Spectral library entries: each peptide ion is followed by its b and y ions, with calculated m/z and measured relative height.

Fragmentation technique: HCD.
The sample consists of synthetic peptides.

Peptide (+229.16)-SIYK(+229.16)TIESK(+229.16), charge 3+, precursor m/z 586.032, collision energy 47
317.202 (100) [b1]
376.276 (60) [y1]
430.286 (63) [b2]
463.308 (57) [y2]
475.807 (14) [b4^2+]
526.331 (24) [b5^2+]
582.374 (9) [y6^2+]
582.873 (12) [b6^2+]
592.350 (43) [y3]
593.350 (51) [b3]
647.395 (6) [b7^2+]
663.905 (7) [y7^2+]
705.434 (27) [y4]
806.482 (32) [y5]

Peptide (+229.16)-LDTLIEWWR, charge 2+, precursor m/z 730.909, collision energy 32
175.119 (42) [y1]
343.254 (26) [b1]
361.198 (6) [y2]
458.281 (64) [b2]
547.278 (58) [y3]
559.329 (15) [b3]
672.413 (25) [b4]
676.320 (10) [y4]
785.497 (32) [b5]
789.404 (9) [y5]
902.488 (11) [y6]
914.540 (100) [b6]
1003.536 (65) [y7]
1100.619 (34) [b7]
1118.563 (36) [y8]
1286.698 (13) [b8]

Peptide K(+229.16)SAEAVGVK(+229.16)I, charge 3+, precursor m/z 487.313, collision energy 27
132.102 (4) [y1]
323.192 (15) [b4^2+]
358.711 (47) [b5^2+]
372.763 (7) [y5^2+]
408.245 (14) [b6^2+]
436.756 (23) [b7^2+]
445.297 (7) [b2]
486.290 (4) [b8^2+]
489.360 (70) [y2]
516.334 (14) [b3]
588.428 (22) [y3]
645.450 (100) [y4]
664.919 (3) [b9^2+]
716.414 (64) [b5]
744.518 (12) [y5]
872.504 (8) [b7]

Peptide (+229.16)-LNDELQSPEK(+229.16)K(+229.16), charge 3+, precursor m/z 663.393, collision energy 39
343.254 (34) [b1]
367.270 (28) [y2^2+]
376.276 (40) [y1]
457.297 (21) [b2]
480.318 (62) [y4^2+]
523.834 (28) [y5^2+]
572.324 (100) [b3]
587.863 (14) [y6^2+]
644.405 (14) [y7^2+]
701.367 (76) [b4]
708.927 (23) [y8^2+]
733.534 (13) [y2]
766.440 (8) [y9^2+]
806.951 (6) [b10^2+]
814.451 (35) [b5]
823.462 (12) [y10^2+]
862.576 (4) [y3]
942.509 (24) [b6]
959.629 (36) [y4]
1029.541 (13) [b7]
1046.661 (19) [y5]
1174.720 (4) [y6]
1255.637 (4) [b9]

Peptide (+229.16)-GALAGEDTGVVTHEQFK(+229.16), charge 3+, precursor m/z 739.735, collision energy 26
287.192 (4) [b1]
358.229 (9) [b2]
376.276 (36) [y1]
459.256 (88) [y5^2+]
471.313 (16) [b3]
509.780 (80) [y6^2+]
523.344 (48) [y2]
542.350 (19) [b4]
559.314 (45) [y7^2+]
599.371 (6) [b5]
608.848 (6) [y8^2+]
637.359 (10) [y9^2+]
651.403 (75) [y3]
687.883 (60) [y10^2+]
719.380 (43) [b13^2+]
728.414 (20) [b6]
745.396 (8) [y11^2+]
780.445 (100) [y4]
783.902 (72) [b14^2+]
838.428 (8) [y13^2+]
843.441 (49) [b7]
847.931 (35) [b15^2+]
873.947 (7) [y14^2+]
917.504 (53) [y5]
921.465 (12) [b16^2+]
930.489 (6) [y15^2+]
944.489 (10) [b8]
1001.510 (50) [b9]
1018.552 (50) [y6]
1100.578 (43) [b10]
1117.620 (17) [y7]
1199.647 (29) [b11]
1216.689 (2) [y8]
1273.710 (3) [y9]
1300.695 (21) [b12]